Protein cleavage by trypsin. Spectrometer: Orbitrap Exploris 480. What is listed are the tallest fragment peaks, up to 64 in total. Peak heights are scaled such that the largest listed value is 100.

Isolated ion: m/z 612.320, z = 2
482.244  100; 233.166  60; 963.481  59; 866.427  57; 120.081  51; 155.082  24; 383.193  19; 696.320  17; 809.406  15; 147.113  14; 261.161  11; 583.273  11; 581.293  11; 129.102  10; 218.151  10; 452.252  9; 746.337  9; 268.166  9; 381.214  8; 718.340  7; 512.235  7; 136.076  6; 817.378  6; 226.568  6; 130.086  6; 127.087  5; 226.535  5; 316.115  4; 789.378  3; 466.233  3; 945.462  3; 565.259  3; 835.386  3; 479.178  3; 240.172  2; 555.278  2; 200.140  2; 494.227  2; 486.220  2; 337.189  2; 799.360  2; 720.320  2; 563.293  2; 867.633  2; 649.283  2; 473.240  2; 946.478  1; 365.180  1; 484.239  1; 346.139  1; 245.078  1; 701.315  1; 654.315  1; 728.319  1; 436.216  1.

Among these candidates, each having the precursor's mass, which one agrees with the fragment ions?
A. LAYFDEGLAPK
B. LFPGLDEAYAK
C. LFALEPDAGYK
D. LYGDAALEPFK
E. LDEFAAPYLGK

It's B: LFPGLDEAYAK.

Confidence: 99%
What each peak is:
- imm F, 120.081
- internal-PG-CO, 127.087
- y1-H2O+, 129.102
- y1-NH3+, 130.086
- imm Y, 136.076
- y1+, 147.113
- internal-PG, 155.082
- y2-H2O+, 200.140
- y2+, 218.151
- a2+, 233.166
- internal-DE, 245.078
- b2+, 261.161
- internal-PGL, 268.166
- internal-DEA, 316.115
- y3+, 381.214
- internal-PGLD, 383.193
- y4+, 452.252
- y9-H2O++, 473.240
- internal-DEAY, 479.178
- y9++, 482.244
- internal-PGLDE, 512.235
- y5+, 581.293
- internal-PGLDEA, 583.273
- y6+, 696.320
- y7+, 809.406
- y8+, 866.427
- y9-H2O+, 945.462
- y9+, 963.481